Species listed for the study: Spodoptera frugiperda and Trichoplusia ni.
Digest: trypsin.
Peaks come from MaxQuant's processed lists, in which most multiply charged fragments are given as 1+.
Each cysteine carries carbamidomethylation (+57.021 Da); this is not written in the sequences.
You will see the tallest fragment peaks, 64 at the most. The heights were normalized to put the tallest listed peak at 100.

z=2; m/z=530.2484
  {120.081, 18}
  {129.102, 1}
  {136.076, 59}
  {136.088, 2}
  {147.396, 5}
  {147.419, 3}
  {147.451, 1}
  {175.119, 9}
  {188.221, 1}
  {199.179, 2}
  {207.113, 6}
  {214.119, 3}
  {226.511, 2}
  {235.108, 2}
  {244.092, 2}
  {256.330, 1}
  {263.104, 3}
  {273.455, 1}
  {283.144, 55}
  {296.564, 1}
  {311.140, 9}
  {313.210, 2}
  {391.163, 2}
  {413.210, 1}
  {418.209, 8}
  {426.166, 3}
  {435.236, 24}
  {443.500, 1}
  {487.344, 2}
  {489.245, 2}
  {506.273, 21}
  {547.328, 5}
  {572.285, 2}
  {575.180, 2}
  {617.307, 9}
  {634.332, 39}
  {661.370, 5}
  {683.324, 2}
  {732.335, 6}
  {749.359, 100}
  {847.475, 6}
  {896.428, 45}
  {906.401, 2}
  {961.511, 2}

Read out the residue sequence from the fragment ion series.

The uncharged mass of the precursor at m/z 530.2484 (2+) is 1058.482 Da.

y ladder as read from the C-terminus, with water plus a proton (19.018) as the base:
y1 175.119: +156.101 = R
y3 435.236: +260.117 = a gap that may be L/I + M(+15.99), or P + Y (this step gives no order)
y4 506.273: +71.037 = A
y5 634.332: +128.059 = Q
y6 749.359: +115.027 = D
y7 896.428: +147.069 = F
Gap from the last y ion to MH+: 163.06 = Y

The b ladder begins at 1.007 (a proton) and is read from the N-terminus:
b2 311.140: +310.133 = a gap that may be F + Y (this step gives no order)
b3 426.166: +115.026 = D

Reading, N- to C-terminus: YFDQA(260.117 Da)R (unresolved stretches are given as masses).

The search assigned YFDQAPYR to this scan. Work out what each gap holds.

The gap of 260.117 is PY, calculated 260.116.
Calculated mass 1058.482 Da; observed 1058.482 Da.

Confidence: 0.99
Annotation: 175.119 is y1 +R, 435.236 is y3 +PY, 506.273 is y4 +A, 634.332 is y5 +Q, 749.359 is y6 +D, 896.428 is y7 +F, 311.140 is b2 +YF, 426.166 is b3 +D, 418.209 is y3-NH3, 489.245 is y4-NH3, 617.307 is y5-NH3, 732.335 is y6-NH3, 283.144 is a2, 235.108 is internal-FD-CO, 244.092 is internal-DQ, 263.104 is internal-FD, 391.163 is internal-FDQ, 120.081 is Imm-F, 136.076 is Imm-Y